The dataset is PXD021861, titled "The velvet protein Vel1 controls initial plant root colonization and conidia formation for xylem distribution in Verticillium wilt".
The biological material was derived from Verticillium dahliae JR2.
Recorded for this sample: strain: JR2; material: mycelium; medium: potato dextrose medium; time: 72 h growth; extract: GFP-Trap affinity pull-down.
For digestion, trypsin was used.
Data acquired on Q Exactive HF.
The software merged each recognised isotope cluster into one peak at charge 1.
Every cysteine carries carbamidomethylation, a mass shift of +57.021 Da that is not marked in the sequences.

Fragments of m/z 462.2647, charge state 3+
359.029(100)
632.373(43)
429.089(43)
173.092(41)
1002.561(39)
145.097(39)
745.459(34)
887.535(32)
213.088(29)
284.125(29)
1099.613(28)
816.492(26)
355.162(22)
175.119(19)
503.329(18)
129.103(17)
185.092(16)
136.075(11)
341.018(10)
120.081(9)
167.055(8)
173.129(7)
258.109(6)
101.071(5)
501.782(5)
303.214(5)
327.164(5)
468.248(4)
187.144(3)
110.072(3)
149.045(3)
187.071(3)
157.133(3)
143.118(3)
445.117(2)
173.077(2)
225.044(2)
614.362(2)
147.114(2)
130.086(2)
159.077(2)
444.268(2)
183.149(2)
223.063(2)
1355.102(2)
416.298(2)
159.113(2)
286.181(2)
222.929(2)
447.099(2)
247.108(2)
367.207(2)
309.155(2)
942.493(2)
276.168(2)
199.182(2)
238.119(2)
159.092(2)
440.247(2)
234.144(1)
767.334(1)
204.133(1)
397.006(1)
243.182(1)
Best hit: TAIPDAAIESIKR (near certain)
Modifications: none
Precursor error: +0.1 ppm
Bonds covered: 11 of 12
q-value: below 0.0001
Assignments: a2+ (145.097) | internal DA-CO (159.077) | b2+ (173.092) | y1+ (175.119) | internal PD-CO (185.092) | internal DA (187.071) | internal PD (213.088) | internal DAA (258.109) | internal PDA (284.125) | b3+ (286.181) | y2+ (303.214) | internal PDAA (355.162) | y10+++ (367.207) | y3+ (416.298) | y8++ (444.268) | internal PDAAI (468.248) | y9++ (501.782) | y4+ (503.329) | y5-H2O+ (614.362) | y5+ (632.373) | y6+ (745.459) | y7+ (816.492) | y8+ (887.535) | y9+ (1002.561) | y10+ (1099.613)